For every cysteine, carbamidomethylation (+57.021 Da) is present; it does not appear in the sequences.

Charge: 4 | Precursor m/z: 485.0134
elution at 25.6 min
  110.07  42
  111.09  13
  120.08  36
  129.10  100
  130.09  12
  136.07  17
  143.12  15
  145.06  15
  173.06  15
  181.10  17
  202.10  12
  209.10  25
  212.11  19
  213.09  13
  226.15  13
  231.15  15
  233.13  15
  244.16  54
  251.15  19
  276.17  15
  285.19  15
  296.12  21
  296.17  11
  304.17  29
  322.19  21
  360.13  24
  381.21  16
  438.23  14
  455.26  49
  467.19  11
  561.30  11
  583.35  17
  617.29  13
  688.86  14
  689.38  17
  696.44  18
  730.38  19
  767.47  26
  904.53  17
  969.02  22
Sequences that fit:
1. DGIKFPDM[Oxidation]IHALKPNPK 99%
Elemental formula: C88H141N23O24S | Calculated monoisotopic mass: 1936.0241 Da | Precursor error: +0.2 ppm | Matched intensity: 55% | Backbone bonds with an ion: 8 of 16 | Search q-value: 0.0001 | Order not fixed by the main ion series: D1-G2, I3-F5, P6-I9, P14-N15, P16-K17
Assigned peaks: 110.07 imm H | 120.08 imm F | 129.10 y1-H2O | 130.09 y1-NH3 | 145.06 a2 | 173.06 b2 | 226.15 y2-H2O | 244.16 y2 | 438.23 y4-NH3 | 455.26 y4 | 561.30 b5 | 583.35 y5 | 688.86 y12++ | 696.44 y6 | 767.47 y7 | 904.53 y8 | 969.02 parent++

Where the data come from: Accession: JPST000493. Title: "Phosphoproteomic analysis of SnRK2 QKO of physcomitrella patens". Phosphopeptide analysis by LC-MS/MS on a TripleTOF 5600; identification with Mascot and label-free quantification with Skyline. Experimental condition: organism: Physcomitrella patens. Peptides were generated by digestion with trypsin. Mass spectrometer used: TripleTOF 5600.